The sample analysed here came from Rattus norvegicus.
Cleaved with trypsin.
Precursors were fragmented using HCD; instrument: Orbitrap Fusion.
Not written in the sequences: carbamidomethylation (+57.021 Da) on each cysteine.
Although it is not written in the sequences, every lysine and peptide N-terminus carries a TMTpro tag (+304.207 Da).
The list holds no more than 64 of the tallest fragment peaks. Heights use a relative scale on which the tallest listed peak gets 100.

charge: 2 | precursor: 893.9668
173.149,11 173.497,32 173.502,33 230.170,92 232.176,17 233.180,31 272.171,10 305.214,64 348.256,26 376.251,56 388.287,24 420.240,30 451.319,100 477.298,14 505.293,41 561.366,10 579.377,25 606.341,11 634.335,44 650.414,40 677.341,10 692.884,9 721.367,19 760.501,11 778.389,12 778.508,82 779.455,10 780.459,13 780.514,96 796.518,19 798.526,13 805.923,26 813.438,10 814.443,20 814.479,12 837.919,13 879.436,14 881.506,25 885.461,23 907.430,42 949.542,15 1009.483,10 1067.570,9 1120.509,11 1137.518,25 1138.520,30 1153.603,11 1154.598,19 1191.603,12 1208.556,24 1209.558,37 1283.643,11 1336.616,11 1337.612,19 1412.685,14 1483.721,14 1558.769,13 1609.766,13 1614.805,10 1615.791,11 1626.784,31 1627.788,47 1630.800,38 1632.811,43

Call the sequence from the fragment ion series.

Precursor m/z 893.9668 at 2+ works out to 1785.919 Da neutral mass.

The y-ion series, read from the C-terminus, with a start of 19.018 (water plus a proton):
y1 451.319: +432.301 = K(+304.21)
y2 579.377: +128.058 = Q
y3 650.414: +71.037 = A
y4 779.455: +129.041 = E
y? 1153.603: +374.148 = an unassigned stretch
The gap from the last y ion to the whole peptide (MH+) is 633.32, which corresponds to an unassigned stretch

The b series goes from the N-terminus, and its starting value is a proton (1.007):
b1 376.251: +375.244 = A with the terminal +304.21
b2 505.293: +129.042 = E
b3 634.335: +129.042 = E
b4 721.367: +87.032 = S
b5 778.389: +57.022 = G
b6 907.430: +129.041 = E
b8 1137.518: +230.088 = perhaps E + T (order unknown)
b9 1208.556: +71.038 = A
b10 1336.616: +128.060 = Q
The last b ion falls 432.30 short of MH+ minus water, which corresponds to K(+304.21)

Given the precursor mass, the b ion at 907.430 and the y ion at 779.455 break bonds that are 101.05 apart: T

Answer: the peptide is AEESGETEAQK, with calculated mass 1785.924 Da.

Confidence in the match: near certain, 99%
Interpreted peaks:
  305.214 cleaved tag
  348.256 a1
  376.251 b1
  451.319 y1
  477.298 a2
  505.293 b2
  561.366 y2-H2O
  579.377 y2
  606.341 a3
  634.335 b3
  650.414 y3
  721.367 b4
  778.389 b5
  779.455 y4
  879.436 a6
  885.461 precursor-NH3^2
  907.430 b6
  1137.518 b8
  1138.520 b8+i
  1153.603 y8
  1208.556 b9
  1336.616 b10